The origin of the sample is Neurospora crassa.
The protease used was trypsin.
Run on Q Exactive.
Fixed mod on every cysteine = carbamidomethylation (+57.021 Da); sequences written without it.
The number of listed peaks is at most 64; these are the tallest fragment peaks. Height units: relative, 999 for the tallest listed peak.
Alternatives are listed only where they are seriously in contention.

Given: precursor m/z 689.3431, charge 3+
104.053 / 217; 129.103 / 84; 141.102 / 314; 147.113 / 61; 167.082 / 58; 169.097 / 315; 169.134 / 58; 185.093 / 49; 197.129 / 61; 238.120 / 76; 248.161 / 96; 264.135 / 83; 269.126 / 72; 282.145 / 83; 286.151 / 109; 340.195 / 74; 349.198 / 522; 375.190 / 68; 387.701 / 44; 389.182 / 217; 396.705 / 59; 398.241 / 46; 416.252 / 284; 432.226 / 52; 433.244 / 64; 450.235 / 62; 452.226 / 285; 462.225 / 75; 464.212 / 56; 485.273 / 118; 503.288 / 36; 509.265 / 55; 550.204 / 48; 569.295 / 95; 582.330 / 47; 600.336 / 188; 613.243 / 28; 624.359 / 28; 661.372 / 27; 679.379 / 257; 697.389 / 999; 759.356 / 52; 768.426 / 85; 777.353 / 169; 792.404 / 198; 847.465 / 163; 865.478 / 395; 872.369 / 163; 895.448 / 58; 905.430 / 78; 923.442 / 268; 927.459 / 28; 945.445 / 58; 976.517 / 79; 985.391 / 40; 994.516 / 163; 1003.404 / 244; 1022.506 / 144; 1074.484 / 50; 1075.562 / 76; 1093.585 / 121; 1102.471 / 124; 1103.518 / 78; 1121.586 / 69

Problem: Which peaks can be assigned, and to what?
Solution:
Imm-M: 104.053
y1-H2O: 129.103
internal PA-CO: 141.102
y1: 147.113
internal PS-H2O: 167.082
internal PA: 169.097
internal VP-CO: 169.134
internal PS: 185.093
internal VP: 197.129
y2: 248.161
internal PPS-H2O: 264.135
b2-NH3: 269.126
internal PPS: 282.145
b2: 286.151
y7-H2O++: 340.195
y7++: 349.198
b8-H3PO4++: 387.701
y4-H2O: 398.241
y4: 416.252
y9++: 433.244
internal PAPPS: 450.235
b4-H3PO4: 452.226
y5-H2O: 485.273
y5: 503.288
b4: 550.204
y6-H2O: 582.330
y6: 600.336
y7-H2O: 679.379
y7: 697.389
y8: 768.426
y9-H2O: 847.465
y9: 865.478
b8: 872.369
b9-H3PO4: 905.430
b9-H2O: 985.391
b9: 1003.404
a10: 1074.484
b10: 1102.471

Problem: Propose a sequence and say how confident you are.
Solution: ERPS(ph)PPAGMVVPAPPSPATK
Estimated confidence: firm, 99%

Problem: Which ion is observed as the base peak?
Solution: At m/z 697.389: y7, corresponding to the last 7 residues (PPSPATK), charge 1+.